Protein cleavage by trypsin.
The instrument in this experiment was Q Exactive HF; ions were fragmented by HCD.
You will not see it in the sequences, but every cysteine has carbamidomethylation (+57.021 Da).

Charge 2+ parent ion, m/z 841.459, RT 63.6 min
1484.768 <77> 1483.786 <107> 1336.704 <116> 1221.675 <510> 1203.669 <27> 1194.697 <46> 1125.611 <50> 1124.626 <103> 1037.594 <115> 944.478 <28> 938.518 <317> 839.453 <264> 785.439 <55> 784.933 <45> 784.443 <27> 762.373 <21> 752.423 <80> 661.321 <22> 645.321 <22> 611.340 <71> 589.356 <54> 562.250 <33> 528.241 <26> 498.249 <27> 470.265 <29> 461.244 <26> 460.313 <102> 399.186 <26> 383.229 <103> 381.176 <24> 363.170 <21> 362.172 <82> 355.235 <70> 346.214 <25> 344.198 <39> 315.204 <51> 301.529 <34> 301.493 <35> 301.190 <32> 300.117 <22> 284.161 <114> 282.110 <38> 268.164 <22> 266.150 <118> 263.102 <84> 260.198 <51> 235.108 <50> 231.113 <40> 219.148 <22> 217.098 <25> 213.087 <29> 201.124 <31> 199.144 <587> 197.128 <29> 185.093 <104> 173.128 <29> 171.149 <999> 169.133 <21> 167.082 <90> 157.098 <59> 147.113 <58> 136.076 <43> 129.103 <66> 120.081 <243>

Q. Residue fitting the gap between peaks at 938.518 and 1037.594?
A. It works out to 99.076, which fits valine (V) (residue mass 99.068).

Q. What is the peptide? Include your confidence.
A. VVFDPSVVSYESLLK
Posterior probability: 99%
Other candidates: none in contention

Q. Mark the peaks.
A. 171.149 a2, 199.144 b2, 1221.675 y11, 938.518 y8, 839.453 y7, 120.081 imm F, 266.150 int PSV-H2O, 1336.704 y12, 1037.594 y9, 284.161 int PSV, 1483.786 y13, 185.093 int PS, 1124.626 y10, 383.229 int PSVV, 460.313 y4, 167.082 int PS-H2O, 263.102 int FD, 362.172 int VFD, 752.423 y6, 611.340 y11²⁺, 129.103 y1-H2O, 157.098 int PS-CO, 147.113 y1, 589.356 y5, 260.198 y2, 235.108 int FD-CO, 136.076 imm Y, 282.110 int DPS-H2O, 201.124 int SL, 470.265 int PSVVS, 213.087 int DP, 173.128 int SL-CO, 1203.669 y11-H2O, 399.186 int DPSV, 461.244 b4, 346.214 b3, 645.321 b6, 300.117 int DPS